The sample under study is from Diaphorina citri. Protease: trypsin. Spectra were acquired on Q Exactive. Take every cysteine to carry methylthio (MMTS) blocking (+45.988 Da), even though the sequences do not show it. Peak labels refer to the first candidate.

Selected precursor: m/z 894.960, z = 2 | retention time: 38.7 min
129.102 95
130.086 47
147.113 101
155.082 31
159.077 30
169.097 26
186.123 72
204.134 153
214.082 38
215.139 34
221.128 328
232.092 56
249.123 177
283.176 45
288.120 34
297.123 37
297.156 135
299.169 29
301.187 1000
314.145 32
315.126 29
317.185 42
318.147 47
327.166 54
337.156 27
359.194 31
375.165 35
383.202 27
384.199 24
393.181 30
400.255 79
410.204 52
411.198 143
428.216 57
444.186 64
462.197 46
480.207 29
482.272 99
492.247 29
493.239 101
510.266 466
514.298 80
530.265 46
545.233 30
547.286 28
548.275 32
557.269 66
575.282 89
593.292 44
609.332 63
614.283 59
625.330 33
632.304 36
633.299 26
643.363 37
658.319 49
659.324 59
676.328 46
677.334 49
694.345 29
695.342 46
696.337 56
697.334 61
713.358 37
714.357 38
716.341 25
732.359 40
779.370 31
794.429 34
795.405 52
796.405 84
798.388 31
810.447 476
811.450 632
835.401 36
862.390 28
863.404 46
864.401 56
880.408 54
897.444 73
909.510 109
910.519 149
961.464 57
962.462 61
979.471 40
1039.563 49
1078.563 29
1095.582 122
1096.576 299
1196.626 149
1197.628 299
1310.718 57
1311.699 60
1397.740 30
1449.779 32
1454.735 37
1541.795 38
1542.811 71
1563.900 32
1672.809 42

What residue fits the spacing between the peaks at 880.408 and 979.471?
Peak-to-peak difference 99.063; matches valine (V), residue mass 99.068.

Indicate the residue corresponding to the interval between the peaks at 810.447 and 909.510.
Gap: 99.063 | Match: valine (V) | Residue mass: 99.068

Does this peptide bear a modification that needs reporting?
None.

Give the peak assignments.
147.113: y1 +K | 204.134: y2 +G | 301.187: y3 +P | 400.255: y4 +V | 514.298: y5 +N | 810.447: y8 +PAQ | 909.510: y9 +V | 1095.582: y11 +GE | 1196.626: y12 +T | 249.123: b2 +TF | 393.181: b4 +SG | 480.207: b5 +S | 593.292: b6 +L | 694.345: b7 +T | 880.408: b9 +GE | 979.471: b10 +V | 129.102: y1-H2O | 130.086: y1-NH3 | 186.123: y2-H2O | 283.176: y3-H2O | 625.330: y6-NH3 | 318.147: b3-H2O | 375.165: b4-H2O | 462.197: b5-H2O | 575.282: b6-H2O | 676.328: b7-H2O | 862.390: b9-H2O | 961.464: b10-H2O | 221.128: a2 | 155.082: internal-PG | 159.077: internal-TG | 169.097: internal-PA | 214.082: internal-SGS-H2O | 215.139: internal-LT | 232.092: internal-SGS | 288.120: internal-TGE | 297.156: internal-PAQ | 314.145: internal-AQN | 359.194: internal-GSLT | 411.198: internal-PAQN | 510.266: internal-PAQNV | 962.462: b10-H2O isotope

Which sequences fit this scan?
TFSGSLTGEVPAQNVPGK (prob. 99%)

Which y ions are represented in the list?
y1, y2, y3, y4, y5, y8, y9, y11 and y12.

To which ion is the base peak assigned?
mz=301.187; ion=y3; description=the last 3 residues (PGK), charge 1+

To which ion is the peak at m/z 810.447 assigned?
m/z 810.447, ion y8, the last 8 residues (PAQNVPGK), charge 1+.